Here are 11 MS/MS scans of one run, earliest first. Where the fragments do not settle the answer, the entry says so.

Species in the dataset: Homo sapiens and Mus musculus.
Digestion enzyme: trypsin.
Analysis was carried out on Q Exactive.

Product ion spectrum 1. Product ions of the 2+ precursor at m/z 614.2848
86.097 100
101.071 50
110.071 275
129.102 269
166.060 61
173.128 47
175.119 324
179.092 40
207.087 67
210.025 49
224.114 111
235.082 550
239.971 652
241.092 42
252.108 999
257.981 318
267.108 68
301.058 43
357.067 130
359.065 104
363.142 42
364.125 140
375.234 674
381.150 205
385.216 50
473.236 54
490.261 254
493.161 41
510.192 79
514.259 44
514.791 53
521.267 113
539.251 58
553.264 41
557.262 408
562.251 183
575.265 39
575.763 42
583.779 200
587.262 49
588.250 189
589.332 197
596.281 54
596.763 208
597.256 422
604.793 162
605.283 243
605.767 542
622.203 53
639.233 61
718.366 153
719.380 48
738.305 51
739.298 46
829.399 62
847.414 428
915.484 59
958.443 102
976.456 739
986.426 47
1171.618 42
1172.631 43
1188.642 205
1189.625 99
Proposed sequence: NHEEEVN(+0.98)SLR
Confidence in the match: 0.99
Chemical formula: C49H78N16O21
Order not shown by the fragments: S8-L9
Annotated peaks: 86.097 = Imm-L/I, 110.071 = Imm-H, 175.119 = y1, 224.114 = a2, 235.082 = b2-NH3, 252.108 = b2, 267.108 = int. HE, 363.142 = b3-H2O, 364.125 = b3-NH3, 375.234 = y3, 381.150 = b3, 473.236 = y4-NH3, 490.261 = y4, 493.161 = b4-NH3, 510.192 = b4, 557.262 = y9(2+), 589.332 = y5, 605.283 = p-H2O(2+), 605.767 = p-NH3(2+), 622.203 = b5-NH3, 639.233 = b5, 718.366 = y6, 738.305 = b6, 829.399 = y7-H2O, 847.414 = y7, 958.443 = y8-H2O, 976.456 = y8

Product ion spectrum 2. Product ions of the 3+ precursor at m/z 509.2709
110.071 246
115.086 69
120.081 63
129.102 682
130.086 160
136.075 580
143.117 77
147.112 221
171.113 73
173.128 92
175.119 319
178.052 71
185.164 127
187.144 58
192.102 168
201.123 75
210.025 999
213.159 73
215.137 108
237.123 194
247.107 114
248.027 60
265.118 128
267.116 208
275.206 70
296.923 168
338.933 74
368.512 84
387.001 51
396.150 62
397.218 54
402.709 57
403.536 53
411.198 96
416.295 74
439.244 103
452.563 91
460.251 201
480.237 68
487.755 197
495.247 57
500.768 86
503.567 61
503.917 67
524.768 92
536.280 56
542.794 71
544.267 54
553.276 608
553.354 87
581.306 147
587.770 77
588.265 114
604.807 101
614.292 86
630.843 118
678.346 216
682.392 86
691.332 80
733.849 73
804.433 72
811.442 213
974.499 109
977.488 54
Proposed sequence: YTVLAENKSDEKK as its M+1 isotope
Confidence in the match: 0.99
Chemical formula: C66H109N17O24
From protein: Splicing factor, suppressor of white-apricot homolog (SFSWAP, Q12872)
Location: 265-277
Organism: Homo sapiens
Order not shown by the fragments: Y1-T2, E6-K8, S9-E11
Annotated peaks: 129.102 = y1-H2O, 130.086 = y1-NH3, 136.075 = Imm-Y, 147.112 = y1, 237.123 = a2, 247.107 = b2-H2O, 265.118 = b2, 275.206 = y2, 460.251 = b8(2+), 480.237 = y8-H2O(2+), 495.247 = b9-NH3(2+), 524.768 = y9(2+), 581.306 = y10(2+), 630.843 = y11(2+), 977.488 = y8

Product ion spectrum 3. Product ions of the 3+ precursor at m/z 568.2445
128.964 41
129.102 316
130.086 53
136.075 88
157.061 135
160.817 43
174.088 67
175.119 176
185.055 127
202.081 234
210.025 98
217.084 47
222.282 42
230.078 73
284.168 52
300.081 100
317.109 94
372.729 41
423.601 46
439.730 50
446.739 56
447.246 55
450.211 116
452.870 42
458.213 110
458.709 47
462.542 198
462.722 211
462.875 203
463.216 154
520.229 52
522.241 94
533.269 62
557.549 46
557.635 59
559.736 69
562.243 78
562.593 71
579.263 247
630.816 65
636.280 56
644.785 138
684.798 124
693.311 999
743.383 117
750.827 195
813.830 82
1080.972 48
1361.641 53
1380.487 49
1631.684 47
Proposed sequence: SNDPMNQGRHDSMGR as its M+1 isotope
Confidence in the match: 0.99
Chemical formula: C64H104N26O25S2
From protein: Spermatogenesis-associated serine-rich protein 2 (SPATS2, Q86XZ4)
Location: 461-475
Organism: Homo sapiens
Order not shown by the fragments: S1-N2, G8-D11, S12-G14
Annotated peaks: 174.088 = a2, 175.119 = y1, 185.055 = b2-NH3, 202.081 = b2, 230.078 = int. ND, 300.081 = b3-NH3, 317.109 = b3, 450.211 = y4, 458.213 = y8(2+), 462.542 = y12(3+), 462.875 = y12(3+) 13C, 522.241 = y9(2+), 579.263 = y10(2+), 644.785 = y11(2+), 684.798 = y12-NH3(2+), 693.311 = y12(2+), 750.827 = y13(2+)

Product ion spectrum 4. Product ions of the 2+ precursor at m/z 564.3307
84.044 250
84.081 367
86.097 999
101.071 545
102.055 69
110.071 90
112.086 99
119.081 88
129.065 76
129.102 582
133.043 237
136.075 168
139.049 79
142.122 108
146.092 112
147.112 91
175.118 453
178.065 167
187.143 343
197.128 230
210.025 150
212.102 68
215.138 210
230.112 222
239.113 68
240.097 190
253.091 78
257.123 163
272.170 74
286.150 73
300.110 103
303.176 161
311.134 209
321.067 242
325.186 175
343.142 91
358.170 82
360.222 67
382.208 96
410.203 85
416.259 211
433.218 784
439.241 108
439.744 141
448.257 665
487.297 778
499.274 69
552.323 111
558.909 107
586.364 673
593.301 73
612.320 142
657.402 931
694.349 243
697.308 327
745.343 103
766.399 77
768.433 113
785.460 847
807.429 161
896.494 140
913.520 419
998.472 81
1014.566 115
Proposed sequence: LTQQAVALQR
Confidence in the match: 0.99
Chemical formula: C48H86N16O15
Order not shown by the fragments: none
Annotated peaks: 84.044 = Imm-Q-NH3, 86.097 = Imm-L/I, 101.071 = Imm-Q, 112.086 = Imm-R-NH3, 175.118 = y1, 187.143 = a2, 197.128 = b2-H2O, 212.102 = int. TQ-H2O, 215.138 = b2, 230.112 = int. TQ, 257.123 = int. QQ, 286.150 = y2-NH3, 303.176 = y2, 325.186 = b3-H2O, 358.170 = int. TQQ, 416.259 = y3, 487.297 = y4, 499.274 = y9-NH3(2+), 586.364 = y5, 657.402 = y6, 768.433 = y7-NH3, 785.460 = y7, 896.494 = y8-NH3, 913.520 = y8, 1014.566 = y9

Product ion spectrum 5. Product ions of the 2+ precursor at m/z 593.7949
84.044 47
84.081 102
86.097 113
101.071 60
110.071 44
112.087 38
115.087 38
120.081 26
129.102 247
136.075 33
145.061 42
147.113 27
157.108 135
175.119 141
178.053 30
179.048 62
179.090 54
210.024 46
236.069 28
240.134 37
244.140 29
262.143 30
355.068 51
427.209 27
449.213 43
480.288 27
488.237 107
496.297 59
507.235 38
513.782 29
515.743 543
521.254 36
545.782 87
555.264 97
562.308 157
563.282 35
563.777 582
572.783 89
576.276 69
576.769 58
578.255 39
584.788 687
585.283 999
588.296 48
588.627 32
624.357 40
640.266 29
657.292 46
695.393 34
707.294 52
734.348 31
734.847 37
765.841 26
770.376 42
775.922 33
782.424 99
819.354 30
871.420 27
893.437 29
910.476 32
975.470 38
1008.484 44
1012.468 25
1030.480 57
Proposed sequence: no peptide assigned

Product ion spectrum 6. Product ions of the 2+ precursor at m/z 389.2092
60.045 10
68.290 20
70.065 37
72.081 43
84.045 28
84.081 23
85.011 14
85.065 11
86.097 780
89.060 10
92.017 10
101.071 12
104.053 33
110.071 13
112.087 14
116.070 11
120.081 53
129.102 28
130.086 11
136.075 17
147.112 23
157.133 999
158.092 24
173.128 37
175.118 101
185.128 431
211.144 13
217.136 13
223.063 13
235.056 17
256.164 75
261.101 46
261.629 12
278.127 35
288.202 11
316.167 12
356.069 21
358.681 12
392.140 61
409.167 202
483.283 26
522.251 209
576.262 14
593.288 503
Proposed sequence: ALAIMCR
Confidence in the match: 0.98
Chemical formula: C32H60N10O8S2
Order not shown by the fragments: A1-L2
Annotated peaks: 86.097 = Imm-L/I, 104.053 = Imm-M, 112.087 = Imm-R-NH3, 157.133 = a2, 158.092 = y1-NH3, 175.118 = y1, 185.128 = b2, 235.056 = int. MC, 256.164 = b3, 261.101 = y2-NH3, 261.629 = y4(2+), 278.127 = y2, 316.167 = int. AIM, 392.140 = y3-NH3, 409.167 = y3, 522.251 = y4, 576.262 = y5-NH3, 593.288 = y5

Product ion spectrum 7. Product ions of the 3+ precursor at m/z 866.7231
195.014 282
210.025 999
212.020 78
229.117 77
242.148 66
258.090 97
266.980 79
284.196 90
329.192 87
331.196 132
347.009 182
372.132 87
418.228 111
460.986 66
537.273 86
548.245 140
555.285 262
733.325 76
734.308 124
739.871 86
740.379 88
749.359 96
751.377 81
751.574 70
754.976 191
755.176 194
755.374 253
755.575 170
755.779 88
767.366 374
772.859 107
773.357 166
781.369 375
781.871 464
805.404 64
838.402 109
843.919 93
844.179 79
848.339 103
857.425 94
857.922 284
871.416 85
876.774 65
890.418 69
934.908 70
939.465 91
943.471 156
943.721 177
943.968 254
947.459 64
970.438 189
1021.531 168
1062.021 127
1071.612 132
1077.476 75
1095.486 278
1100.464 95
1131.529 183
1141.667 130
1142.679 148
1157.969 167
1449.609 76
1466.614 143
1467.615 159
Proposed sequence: GLLDSEDC(+57.02)KLPC(+57.02)N(+0.98)PC(+57.02)APDHSPSK
Confidence in the match: 0.85
Chemical formula: C106H168N30O40S3
Order not shown by the fragments: G1-L3, S5-D7, C8-L10, P11-N13, P14-C15, P17-D18, P21-K23
Annotated peaks: 284.196 = b3, 331.196 = y3, 418.228 = y4, 537.273 = y5-H2O, 548.245 = y10(2+), 555.285 = y5, 734.308 = y13(2+), 749.359 = y7-H2O, 767.366 = y7, 838.402 = y8, 934.908 = y16(2+), 1077.476 = y10-H2O, 1095.486 = y10, 1100.464 = y19(2+), 1131.529 = b10, 1157.969 = y20(2+), 1467.615 = y13

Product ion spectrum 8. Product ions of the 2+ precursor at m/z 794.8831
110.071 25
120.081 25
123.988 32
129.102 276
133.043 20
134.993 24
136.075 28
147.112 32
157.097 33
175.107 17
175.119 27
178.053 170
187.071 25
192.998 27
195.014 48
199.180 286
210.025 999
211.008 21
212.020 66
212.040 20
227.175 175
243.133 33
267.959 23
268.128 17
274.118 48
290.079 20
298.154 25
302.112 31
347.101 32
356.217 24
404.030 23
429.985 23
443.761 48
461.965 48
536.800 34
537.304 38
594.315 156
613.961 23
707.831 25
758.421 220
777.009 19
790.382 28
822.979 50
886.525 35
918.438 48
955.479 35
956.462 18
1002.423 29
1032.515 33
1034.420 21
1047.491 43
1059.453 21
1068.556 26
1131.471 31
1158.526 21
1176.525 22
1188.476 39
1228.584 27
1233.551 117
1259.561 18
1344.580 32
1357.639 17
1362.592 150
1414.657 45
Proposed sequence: LLEGEEQRLC(+57.02)EGVG
Confidence in the match: 0.99
Chemical formula: C65H109N19O25S
Order not shown by the fragments: V13-G14
Annotated peaks: 133.043 = Imm-C(cam), 157.097 = y2-H2O, 175.107 = y2, 199.180 = a2, 227.175 = b2, 347.101 = int. C(+57.02)EG, 356.217 = b3, 707.831 = b12(2+), 790.382 = y7, 918.438 = y8, 955.479 = b8, 1047.491 = y9, 1068.556 = b9, 1158.526 = y10-H2O, 1176.525 = y10, 1228.584 = b10, 1233.551 = y11, 1344.580 = y12-H2O, 1357.639 = b11, 1362.592 = y12, 1414.657 = b12

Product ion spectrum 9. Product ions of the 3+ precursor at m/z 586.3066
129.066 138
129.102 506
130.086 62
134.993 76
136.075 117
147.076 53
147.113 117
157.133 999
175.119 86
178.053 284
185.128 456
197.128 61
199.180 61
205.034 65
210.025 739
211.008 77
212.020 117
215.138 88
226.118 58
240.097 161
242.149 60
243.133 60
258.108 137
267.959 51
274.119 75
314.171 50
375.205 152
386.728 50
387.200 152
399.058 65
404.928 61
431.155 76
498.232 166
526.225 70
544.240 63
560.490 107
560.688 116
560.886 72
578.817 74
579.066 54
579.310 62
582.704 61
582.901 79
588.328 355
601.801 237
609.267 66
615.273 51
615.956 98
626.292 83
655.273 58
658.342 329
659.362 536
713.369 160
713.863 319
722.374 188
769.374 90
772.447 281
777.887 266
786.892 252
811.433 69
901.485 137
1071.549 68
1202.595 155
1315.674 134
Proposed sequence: ALEQLN(-17.03)GFELAGRPMK
Confidence in the match: 0.70
Annotated peaks: 129.066 = int. AG, 129.102 = y1-H2O, 130.086 = y1-NH3, 147.113 = y1, 157.133 = a2, 185.128 = b2, 215.138 = int. LE-CO, 240.097 = int. EQ-H2O, 242.149 = int. QL, 243.133 = int. LE, 258.108 = int. EQ, 314.171 = b3, 375.205 = y3, 386.728 = y7(2+), 431.155 = int. N(-17.03)GFE, 588.328 = y5, 601.801 = y11(2+), 658.342 = y12(2+), 659.362 = y6, 713.369 = y13-H2O(2+), 713.863 = y13-NH3(2+), 722.374 = y13(2+), 772.447 = y7, 777.887 = y14-H2O(2+), 786.892 = y14(2+), 901.485 = y8, 1202.595 = y11, 1315.674 = y12

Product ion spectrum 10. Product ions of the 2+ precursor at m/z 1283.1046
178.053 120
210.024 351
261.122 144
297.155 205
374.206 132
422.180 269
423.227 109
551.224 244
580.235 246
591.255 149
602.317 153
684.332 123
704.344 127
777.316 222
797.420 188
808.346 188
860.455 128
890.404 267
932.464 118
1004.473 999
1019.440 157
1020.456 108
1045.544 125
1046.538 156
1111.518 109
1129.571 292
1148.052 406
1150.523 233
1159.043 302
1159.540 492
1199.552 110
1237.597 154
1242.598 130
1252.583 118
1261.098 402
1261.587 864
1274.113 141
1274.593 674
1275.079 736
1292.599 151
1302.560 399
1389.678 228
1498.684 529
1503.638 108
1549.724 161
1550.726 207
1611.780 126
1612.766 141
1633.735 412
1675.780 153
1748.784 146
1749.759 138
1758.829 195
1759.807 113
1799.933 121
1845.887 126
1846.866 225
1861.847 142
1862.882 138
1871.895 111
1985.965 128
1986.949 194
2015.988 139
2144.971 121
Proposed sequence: TFPPDLNFLPVPGEELPEEC(+57.02)SR plus a sodium ion in place of a proton (+21.982 Da), site not determined
Confidence in the match: 0.90
From protein: Clustered mitochondria protein homolog (Cluh, Q5SW19)
Location: 569-590
Organism: Mus musculus
Annotated peaks: 422.180 = y3, 551.224 = y4, 580.235 = b5, 777.316 = y6, 890.404 = y7, 1019.440 = y8, 1150.523 = y20-NH3(2+), 1159.043 = y20(2+), 1159.540 = y20(2+) 13C, 1274.593 = p-NH3(2+), 1302.560 = y11, 1498.684 = y13, 1611.780 = y14, 1675.780 = b15, 1758.829 = y15, 1985.965 = y17

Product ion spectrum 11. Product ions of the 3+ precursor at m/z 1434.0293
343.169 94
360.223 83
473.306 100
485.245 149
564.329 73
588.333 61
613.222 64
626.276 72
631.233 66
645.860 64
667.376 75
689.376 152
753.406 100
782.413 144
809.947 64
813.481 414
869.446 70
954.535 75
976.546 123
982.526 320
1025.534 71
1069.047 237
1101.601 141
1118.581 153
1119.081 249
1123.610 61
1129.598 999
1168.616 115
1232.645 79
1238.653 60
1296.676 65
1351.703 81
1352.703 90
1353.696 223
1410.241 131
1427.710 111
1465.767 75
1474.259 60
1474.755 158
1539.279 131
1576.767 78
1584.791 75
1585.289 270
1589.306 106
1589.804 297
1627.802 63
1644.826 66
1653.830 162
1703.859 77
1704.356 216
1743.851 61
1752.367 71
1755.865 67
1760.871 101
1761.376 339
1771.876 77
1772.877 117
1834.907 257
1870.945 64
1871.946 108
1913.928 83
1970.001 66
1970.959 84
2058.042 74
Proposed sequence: EAEDWFNTQTEELNQQ(+0.98)VVSSSEQLQSYQAEIIELRR as its M+1 isotope
Confidence in the match: 0.60
Next best: EAEDWFNTQTEELNQ(+0.98)QVVSSSEQLQSYQAEIIELRR as its M+1 isotope, 0.15; EAEDWFNTQTEELN(+0.98)QQVVSSSEQLQSYQAEIIELRR as its M+1 isotope, 0.10
Annotated peaks for the leading candidate: 564.329 = y9(2+), 613.222 = b5-H2O, 631.233 = b5, 645.860 = y10(2+), 689.376 = y11(2+), 753.406 = y12(2+), 809.947 = y13(2+), 1025.534 = y17(2+), 1069.047 = y18(2+), 1118.581 = y19(2+), 1119.081 = y19(2+) 13C, 1232.645 = y21(2+), 1296.676 = y22(2+), 1353.696 = y23(2+), 1410.241 = y24(2+), 1465.767 = y25-H2O(2+), 1474.755 = y25(2+), 1539.279 = y26(2+), 1589.804 = y27(2+), 1644.826 = y28-H2O(2+), 1653.830 = y28(2+), 1704.356 = y29(2+), 1752.367 = y30-H2O(2+), 1761.376 = y30(2+), 1834.907 = y31(2+)